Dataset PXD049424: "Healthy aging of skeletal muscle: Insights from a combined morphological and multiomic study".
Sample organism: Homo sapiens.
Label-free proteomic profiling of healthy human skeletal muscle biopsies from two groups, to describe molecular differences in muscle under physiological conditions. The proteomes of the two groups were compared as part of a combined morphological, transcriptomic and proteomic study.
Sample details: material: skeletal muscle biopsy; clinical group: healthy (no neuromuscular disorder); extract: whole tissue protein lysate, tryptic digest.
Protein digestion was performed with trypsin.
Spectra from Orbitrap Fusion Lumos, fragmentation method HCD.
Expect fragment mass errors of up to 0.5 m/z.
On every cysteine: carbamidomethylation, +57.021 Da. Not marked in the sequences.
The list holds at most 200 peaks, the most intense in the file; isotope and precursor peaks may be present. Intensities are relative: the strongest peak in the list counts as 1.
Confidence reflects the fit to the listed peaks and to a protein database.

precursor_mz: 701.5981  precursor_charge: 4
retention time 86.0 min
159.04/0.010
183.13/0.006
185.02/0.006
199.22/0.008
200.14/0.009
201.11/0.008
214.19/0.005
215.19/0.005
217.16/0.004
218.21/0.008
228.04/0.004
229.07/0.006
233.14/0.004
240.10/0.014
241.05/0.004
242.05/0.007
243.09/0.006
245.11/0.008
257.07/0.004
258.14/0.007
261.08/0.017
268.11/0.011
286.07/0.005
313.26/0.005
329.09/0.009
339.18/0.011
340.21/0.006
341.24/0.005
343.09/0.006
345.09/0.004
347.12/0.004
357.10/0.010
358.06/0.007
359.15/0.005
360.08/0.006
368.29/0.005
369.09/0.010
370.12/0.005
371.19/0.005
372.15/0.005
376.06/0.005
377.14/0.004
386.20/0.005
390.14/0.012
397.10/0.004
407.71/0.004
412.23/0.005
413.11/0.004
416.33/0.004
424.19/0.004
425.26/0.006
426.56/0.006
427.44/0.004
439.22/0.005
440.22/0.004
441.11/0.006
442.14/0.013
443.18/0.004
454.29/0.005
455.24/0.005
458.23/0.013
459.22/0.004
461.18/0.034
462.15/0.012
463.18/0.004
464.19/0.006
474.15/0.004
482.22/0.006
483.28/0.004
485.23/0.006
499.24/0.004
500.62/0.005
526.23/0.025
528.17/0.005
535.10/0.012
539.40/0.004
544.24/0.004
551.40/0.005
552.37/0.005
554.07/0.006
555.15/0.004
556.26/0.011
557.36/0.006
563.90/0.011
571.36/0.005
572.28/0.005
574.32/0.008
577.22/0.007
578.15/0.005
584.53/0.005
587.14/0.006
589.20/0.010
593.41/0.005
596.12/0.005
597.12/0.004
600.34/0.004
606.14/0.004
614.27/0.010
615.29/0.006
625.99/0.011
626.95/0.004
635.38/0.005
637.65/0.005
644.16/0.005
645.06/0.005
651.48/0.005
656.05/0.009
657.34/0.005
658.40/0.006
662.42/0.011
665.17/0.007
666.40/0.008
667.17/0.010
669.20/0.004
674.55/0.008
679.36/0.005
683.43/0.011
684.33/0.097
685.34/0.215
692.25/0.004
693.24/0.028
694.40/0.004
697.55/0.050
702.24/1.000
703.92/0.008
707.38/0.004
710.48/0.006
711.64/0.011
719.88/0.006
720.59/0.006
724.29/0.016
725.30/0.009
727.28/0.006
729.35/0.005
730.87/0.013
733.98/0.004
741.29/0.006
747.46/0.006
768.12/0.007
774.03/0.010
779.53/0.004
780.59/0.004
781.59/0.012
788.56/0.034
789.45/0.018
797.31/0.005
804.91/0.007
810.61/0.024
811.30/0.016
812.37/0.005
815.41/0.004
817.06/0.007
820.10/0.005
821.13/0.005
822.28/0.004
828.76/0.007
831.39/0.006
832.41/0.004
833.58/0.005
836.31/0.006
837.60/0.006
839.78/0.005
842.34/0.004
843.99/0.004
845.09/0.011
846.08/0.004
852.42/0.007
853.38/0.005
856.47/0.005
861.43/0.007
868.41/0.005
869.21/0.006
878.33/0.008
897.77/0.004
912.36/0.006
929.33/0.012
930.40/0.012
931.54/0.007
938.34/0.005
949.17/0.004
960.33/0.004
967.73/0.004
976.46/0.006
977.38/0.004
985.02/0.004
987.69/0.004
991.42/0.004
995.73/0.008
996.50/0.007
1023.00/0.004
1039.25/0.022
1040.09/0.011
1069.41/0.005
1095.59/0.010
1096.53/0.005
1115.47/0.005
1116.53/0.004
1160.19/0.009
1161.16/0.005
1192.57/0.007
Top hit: [Formyl]-EKAQELSDWIHQLESEKFDLMAK (0.50) / EK[Formyl]AQELSDWIHQLESEKFDLMAK (0.10)
Measured neutral mass: 2802.363 Da
Identified fragments (top candidate): y5 at 577.22; y6 at 724.29; y7 at 852.42; y13++ at 788.56; y13+++ at 526.23; y17++ at 1039.25; y17+++ at 693.24; b2 at 286.07; b3 at 357.10; b4 at 485.23; b5 at 614.27; b6 at 727.28; b9 at 1115.47; y20-H2O+++ at 810.61; W immonium at 159.04; y6 isotope at 725.30; b9 isotope at 1116.53